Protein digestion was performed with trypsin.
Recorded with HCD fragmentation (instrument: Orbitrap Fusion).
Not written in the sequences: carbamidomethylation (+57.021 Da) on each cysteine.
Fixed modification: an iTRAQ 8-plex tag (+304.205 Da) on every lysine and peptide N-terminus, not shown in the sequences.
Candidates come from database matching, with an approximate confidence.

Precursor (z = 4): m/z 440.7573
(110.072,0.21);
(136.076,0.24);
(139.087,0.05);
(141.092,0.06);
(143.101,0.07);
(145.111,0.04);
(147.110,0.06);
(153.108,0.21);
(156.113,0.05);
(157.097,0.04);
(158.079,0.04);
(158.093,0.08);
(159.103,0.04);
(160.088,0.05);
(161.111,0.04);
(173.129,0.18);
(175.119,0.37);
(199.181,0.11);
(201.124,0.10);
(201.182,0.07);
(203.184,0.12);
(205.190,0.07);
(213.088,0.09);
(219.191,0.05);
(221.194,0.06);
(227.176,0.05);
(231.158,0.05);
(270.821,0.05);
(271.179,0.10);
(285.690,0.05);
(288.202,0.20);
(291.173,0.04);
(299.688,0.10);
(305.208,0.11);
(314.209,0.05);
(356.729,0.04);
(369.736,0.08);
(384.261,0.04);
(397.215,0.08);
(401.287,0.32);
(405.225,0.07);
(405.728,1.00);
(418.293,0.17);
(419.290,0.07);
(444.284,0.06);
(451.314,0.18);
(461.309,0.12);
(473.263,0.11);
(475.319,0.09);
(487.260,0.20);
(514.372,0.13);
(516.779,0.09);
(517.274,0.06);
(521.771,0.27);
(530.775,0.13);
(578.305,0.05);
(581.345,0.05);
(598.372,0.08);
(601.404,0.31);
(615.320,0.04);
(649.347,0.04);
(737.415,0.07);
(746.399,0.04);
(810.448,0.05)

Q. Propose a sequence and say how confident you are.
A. RHPDYSVSLLLR
Reliability: 0.99

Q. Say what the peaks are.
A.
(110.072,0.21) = imm H;
(136.076,0.24) = imm Y;
(139.087,0.05) = ?;
(141.092,0.06) = ?;
(143.101,0.07) = ?;
(145.111,0.04) = ?;
(147.110,0.06) = ?;
(153.108,0.21) = ?;
(156.113,0.05) = ?;
(157.097,0.04) = ?;
(158.079,0.04) = ?;
(158.093,0.08) = y1-NH3;
(159.103,0.04) = ?;
(160.088,0.05) = ?;
(161.111,0.04) = ?;
(173.129,0.18) = int(SL-CO);
(175.119,0.37) = y1;
(199.181,0.11) = int(LL-CO);
(201.124,0.10) = int(SL);
(201.182,0.07) = ?;
(203.184,0.12) = ?;
(205.190,0.07) = ?;
(213.088,0.09) = int(PD);
(219.191,0.05) = ?;
(221.194,0.06) = ?;
(227.176,0.05) = int(LL);
(231.158,0.05) = b1(2+);
(270.821,0.05) = b4(3+);
(271.179,0.10) = y2-NH3;
(285.690,0.05) = ?;
(288.202,0.20) = y2;
(291.173,0.04) = b2-NH3(2+);
(299.688,0.10) = b2(2+);
(305.208,0.11) = ?;
(314.209,0.05) = int(SLL);
(356.729,0.04) = ?;
(369.736,0.08) = ?;
(384.261,0.04) = y3-NH3;
(397.215,0.08) = b4-NH3(2+);
(401.287,0.32) = y3;
(405.225,0.07) = ?;
(405.728,1.00) = b4(2+);
(418.293,0.17) = ?;
(419.290,0.07) = ?;
(444.284,0.06) = ?;
(451.314,0.18) = ?;
(461.309,0.12) = b1;
(473.263,0.11) = ?;
(475.319,0.09) = ?;
(487.260,0.20) = b5(2+);
(514.372,0.13) = y4;
(516.779,0.09) = ?;
(517.274,0.06) = ?;
(521.771,0.27) = b6-H2O(2+);
(530.775,0.13) = b6(2+);
(578.305,0.05) = ?;
(581.345,0.05) = b2-NH3;
(598.372,0.08) = b2;
(601.404,0.31) = y5;
(615.320,0.04) = b8-NH3(2+);
(649.347,0.04) = ?;
(737.415,0.07) = ?;
(746.399,0.04) = ?;
(810.448,0.05) = b4

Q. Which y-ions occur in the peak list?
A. y1, y2, y3, y4 and y5.

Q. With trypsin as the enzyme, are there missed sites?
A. 1 in total, after R1.

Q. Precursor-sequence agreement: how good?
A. Theoretical m/z 440.7585; mass error -2.6 ppm.